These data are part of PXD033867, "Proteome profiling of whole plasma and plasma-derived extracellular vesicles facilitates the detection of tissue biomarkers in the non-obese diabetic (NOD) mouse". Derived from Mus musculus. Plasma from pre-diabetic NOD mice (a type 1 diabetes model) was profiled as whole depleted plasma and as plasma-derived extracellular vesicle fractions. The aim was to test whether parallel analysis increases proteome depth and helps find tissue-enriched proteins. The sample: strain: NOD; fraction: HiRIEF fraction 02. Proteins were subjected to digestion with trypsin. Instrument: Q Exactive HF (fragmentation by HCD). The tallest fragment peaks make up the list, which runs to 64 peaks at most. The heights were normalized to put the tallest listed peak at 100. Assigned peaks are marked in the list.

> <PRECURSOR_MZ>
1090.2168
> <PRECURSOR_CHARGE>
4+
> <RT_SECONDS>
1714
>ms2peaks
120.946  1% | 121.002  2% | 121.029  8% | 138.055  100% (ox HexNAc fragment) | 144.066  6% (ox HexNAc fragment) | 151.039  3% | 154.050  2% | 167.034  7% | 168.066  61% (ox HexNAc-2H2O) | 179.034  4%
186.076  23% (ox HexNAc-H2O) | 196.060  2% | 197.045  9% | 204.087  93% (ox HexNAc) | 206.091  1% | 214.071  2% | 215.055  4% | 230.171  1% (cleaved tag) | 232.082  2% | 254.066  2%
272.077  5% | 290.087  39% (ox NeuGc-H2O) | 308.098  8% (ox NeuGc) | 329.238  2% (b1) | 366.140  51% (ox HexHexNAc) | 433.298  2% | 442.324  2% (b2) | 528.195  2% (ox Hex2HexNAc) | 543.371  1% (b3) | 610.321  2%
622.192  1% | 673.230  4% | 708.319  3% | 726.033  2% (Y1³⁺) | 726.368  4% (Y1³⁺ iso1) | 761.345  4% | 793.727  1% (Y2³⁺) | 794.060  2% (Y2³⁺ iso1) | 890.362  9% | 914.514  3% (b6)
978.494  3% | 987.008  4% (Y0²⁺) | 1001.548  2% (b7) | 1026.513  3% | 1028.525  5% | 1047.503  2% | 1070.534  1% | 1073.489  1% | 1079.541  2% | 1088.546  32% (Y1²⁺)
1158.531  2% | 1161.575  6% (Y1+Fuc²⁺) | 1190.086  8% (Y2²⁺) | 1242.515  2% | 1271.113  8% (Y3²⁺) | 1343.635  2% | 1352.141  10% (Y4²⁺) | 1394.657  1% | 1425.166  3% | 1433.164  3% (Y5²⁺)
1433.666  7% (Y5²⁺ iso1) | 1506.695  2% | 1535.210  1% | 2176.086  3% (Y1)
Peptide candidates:
1. [TMT6plex]-VLTNQESPYQN[Glycan:HexNAc4Hex5Fuc1NeuGc2]HTGR as its M+2 isotope (fairly high)
Modifications: a TMT 6/10/11-plex tag on the N-terminus and an N-glycan of composition HexNAc4Hex5Fuc1NeuGc2 on N11
Calculated mass: 4354.8167 Da
Cleavages seen: 5 of 14
From protein: Complement C1q subcomponent subunit A (C1qa, P98086)
Taxon: Mus musculus
Order not shown by the fragments: N4-E6, P8-R15